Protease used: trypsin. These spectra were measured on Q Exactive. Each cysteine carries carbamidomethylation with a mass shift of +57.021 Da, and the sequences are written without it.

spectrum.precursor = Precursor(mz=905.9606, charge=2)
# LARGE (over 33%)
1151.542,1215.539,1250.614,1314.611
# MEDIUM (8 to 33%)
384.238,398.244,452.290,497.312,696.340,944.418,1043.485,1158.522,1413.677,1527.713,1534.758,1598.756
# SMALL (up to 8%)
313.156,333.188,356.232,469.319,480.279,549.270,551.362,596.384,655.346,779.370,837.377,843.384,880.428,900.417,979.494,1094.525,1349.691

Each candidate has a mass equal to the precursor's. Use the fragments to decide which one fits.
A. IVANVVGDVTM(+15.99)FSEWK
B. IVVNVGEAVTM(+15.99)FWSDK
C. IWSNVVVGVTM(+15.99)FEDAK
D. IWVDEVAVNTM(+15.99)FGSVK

The answer is IVANVVGDVTM(+15.99)FSEWK, option A. Tally of matched b and y ions: 16 for A, 1 for B, 1 for C and 0 for D.

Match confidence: 99%
Annotated peaks:
  333.19 y2
  549.27 y4
  696.34 y5
  843.38 y6
  944.42 y7
  1043.49 y8
  1158.52 y9
  1215.54 y10
  1314.61 y11
  1413.68 y12
  1527.71 y13
  1598.76 y14
  398.24 b4
  497.31 b5
  596.38 b6
  1349.69 b13
  880.43 y7-CH4SO
  979.49 y8-CH4SO
  1094.53 y9-CH4SO
  1151.54 y10-CH4SO
  1250.61 y11-CH4SO
  1534.76 y14-CH4SO
  480.28 b5-NH3
  469.32 a5